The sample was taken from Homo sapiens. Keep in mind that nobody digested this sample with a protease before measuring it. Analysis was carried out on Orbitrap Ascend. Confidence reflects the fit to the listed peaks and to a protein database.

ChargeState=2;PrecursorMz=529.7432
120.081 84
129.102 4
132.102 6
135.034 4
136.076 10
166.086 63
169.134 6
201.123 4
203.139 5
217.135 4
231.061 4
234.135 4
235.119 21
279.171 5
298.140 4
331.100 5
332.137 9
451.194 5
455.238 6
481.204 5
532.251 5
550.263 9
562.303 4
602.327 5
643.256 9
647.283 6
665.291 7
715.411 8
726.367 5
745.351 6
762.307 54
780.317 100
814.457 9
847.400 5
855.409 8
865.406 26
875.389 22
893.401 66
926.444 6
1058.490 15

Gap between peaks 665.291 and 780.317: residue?
For a gap of 115.026, the match is aspartate (D), with residue mass 115.027.

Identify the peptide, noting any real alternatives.
* HPDTVDDLF: 99%

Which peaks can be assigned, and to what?
b7+ 780.317
imm(F) 120.081
b8+ 893.401
y1+ 166.086
b7-H2O+ 762.307
a8+ 865.406
b8-H2O+ 875.389
b2+ 235.119
int(PDTVDD) 643.256
b5+ 550.263
b3-H2O+ 332.137
b6+ 665.291
b6-H2O+ 647.283
b4+ 451.194
b5-H2O+ 532.251
y2+ 279.171
int(TV) 201.123
int(DD) 231.061

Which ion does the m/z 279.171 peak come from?
The identity of the m/z 279.171 peak is y2+: the last 2 residues (LF), charge 1+.

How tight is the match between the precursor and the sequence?
The computed m/z is 529.7431; the error is therefore +0.2 ppm.

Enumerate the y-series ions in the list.
y1 and y2.

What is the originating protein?
Transportin-3 (TNPO3, Q9Y5L0), residues 745 to 753.